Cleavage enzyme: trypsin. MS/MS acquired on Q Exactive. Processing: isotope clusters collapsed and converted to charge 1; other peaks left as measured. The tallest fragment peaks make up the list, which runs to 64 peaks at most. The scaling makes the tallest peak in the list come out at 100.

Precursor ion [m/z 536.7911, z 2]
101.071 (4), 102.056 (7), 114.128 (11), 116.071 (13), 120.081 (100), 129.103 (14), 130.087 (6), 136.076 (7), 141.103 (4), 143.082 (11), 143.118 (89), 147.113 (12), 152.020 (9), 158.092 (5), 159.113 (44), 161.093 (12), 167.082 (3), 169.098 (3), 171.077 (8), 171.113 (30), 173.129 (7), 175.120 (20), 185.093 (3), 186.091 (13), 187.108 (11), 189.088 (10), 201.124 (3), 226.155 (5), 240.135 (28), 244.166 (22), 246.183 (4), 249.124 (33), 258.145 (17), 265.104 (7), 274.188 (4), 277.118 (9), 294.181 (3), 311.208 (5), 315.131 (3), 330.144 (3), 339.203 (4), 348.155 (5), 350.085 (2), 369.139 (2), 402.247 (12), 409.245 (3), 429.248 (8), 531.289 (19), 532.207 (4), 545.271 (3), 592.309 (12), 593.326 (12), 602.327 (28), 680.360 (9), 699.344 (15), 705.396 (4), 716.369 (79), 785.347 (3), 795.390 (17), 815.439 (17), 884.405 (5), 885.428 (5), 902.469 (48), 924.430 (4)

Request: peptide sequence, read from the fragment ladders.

For precursor m/z 536.7911 and charge 2+: neutral mass 1071.568 Da.

The y series goes from the C-terminus, and its starting value is water plus a proton (19.018):
y1 175.120: +156.102 = R
y2 274.188: +99.068 = V
y3 402.247: +128.059 = Q
y4 531.289: +129.042 = E
y5 602.327: +71.038 = A
y6 716.369: +114.042 = N
y7 815.439: +99.070 = V
y8 902.469: +87.030 = S
Going from the last y ion to the whole peptide (MH+): 170.11 = possibly A + V, or G + L/I (order not shown)

Series: b; read from: N-terminus; start: a proton (1.007):
b2 171.113: +170.106 = possibly A + V, or G + L/I (order not shown)
b3 258.145: +87.032 = S

Result: [gap 170.106]SVNAEQVR, incomplete where a mass is shown.

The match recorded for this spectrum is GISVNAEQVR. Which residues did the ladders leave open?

170.106 = GI (calculated 170.106)
The peptide's calculated mass is 1071.567 Da.

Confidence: 0.99
Peak assignments:
a2+: 143.118
y6+: 716.369
y8+: 902.469
internal SV-CO: 159.113
b2+: 171.113
y5+: 602.327
b3-H2O+: 240.135
y1+: 175.120
y4+: 531.289
y7+: 815.439
b3+: 258.145
y6-NH3+: 699.344
y3+: 402.247
internal SV: 187.108
internal IS-CO: 173.129
imm E: 102.056
y1-NH3+: 158.092
y2+: 274.188
imm Q: 101.071
b4-H2O+: 339.203
internal NAE: 315.131
internal SV-H2O: 169.098
internal IS: 201.124